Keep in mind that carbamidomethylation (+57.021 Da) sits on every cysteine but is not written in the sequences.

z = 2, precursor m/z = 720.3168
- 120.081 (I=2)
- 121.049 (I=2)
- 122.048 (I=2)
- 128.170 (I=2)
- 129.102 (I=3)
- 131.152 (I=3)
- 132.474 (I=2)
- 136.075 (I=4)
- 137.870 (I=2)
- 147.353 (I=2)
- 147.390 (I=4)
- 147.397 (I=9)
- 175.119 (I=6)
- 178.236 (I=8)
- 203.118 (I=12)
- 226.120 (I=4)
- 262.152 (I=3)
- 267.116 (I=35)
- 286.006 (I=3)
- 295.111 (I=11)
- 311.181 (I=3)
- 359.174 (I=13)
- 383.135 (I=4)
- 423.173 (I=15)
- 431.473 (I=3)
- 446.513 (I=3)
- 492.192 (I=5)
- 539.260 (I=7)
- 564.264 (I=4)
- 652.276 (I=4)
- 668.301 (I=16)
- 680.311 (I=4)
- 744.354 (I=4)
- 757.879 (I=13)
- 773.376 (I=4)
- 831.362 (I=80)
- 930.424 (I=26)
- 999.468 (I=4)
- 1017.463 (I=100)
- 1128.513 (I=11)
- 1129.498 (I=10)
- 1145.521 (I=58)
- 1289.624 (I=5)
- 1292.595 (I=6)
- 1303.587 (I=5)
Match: M(ox)FQSVYENYSR
Certainty: very strong
Other candidates: none in contention
Modifications: oxidation on M1
Explained intensity: 77%
Bonds covered: 9 of 10
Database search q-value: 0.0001
Source protein: DNA primase (LOC113504498, A0A7E5WR47)
Residues: 269-279
Organism: Trichoplusia ni
Precursor neutral mass: 1438.619 Da
What each peak is: 120.081 [immonium F] | 136.075 [immonium Y] | 175.119 [y1] | 262.152 [y2] | 267.116 [a2] | 295.111 [b2] | 359.174 [b3-CH4SO] | 423.173 [b3] | 492.192 [b4-H2O] | 539.260 [y4] | 564.264 [y9-H2O 2+] | 668.301 [y5] | 831.362 [y6] | 930.424 [y7] | 999.468 [y8-H2O] | 1017.463 [y8] | 1128.513 [y9-NH3] | 1145.521 [y9] | 1292.595 [y10]

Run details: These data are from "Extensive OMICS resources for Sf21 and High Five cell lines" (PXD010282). The study covers Spodoptera frugiperda and Trichoplusia ni. Experimental condition: strain: High Five; material: cells; extract: tryptic peptides, high pH reversed-phase prefractionated; method: MaxQuant Andromeda peak list, HCD FTMS. Digestion protease: trypsin. These are deconvoluted peaks, so an ion of higher charge, the precursor included, can appear at its 1+ m/z.